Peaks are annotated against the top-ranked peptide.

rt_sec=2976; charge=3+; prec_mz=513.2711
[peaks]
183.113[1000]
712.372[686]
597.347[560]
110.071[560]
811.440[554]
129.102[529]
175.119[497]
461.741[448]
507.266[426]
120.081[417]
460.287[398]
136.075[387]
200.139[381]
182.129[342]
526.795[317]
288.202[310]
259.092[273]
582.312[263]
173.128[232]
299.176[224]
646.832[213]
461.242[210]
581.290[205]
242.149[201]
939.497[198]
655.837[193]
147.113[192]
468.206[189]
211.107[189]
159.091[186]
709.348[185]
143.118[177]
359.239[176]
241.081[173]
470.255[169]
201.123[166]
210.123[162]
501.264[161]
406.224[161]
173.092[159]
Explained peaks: 175.12 y1, 288.20 y2, 359.24 y3, 460.29 y4, 597.35 y5, 299.18 y5^2+, 712.37 y6, 811.44 y7, 406.22 y7^2+, 939.50 y8, 470.26 y8^2+, 526.80 y9^2+, 655.84 y11^2+, 461.74 y8-17^2+, 582.31 y10-18^2+, 646.83 y11-18^2+, 210.12 b2-18, 211.11 b2-17, 468.21 b4-18, 581.29 b5-18, 709.35 b6-18, 200.14 a2, 507.27 precursor-18^3+, 173.09 int. TA, 241.08 int. EE-18, 242.15 int. LQ, 259.09 int. EE, 110.07 imm. H
Assignment: QVEELQVN(+0.98)HTALR
Match confidence: 99%
Other contenders: none
Mass error: +1.2 ppm
Intensity explained: 68%
Species: Homo sapiens

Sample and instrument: The sample originates from Homo sapiens. Experimental condition: material: lung tissue; clinical group: adjacent non-malignant lung tissue; method: nanoLC-MS/MS, Q Exactive Plus, data-dependent, label-free. Proteins were proteolysed with trypsin. Fragmented using HCD.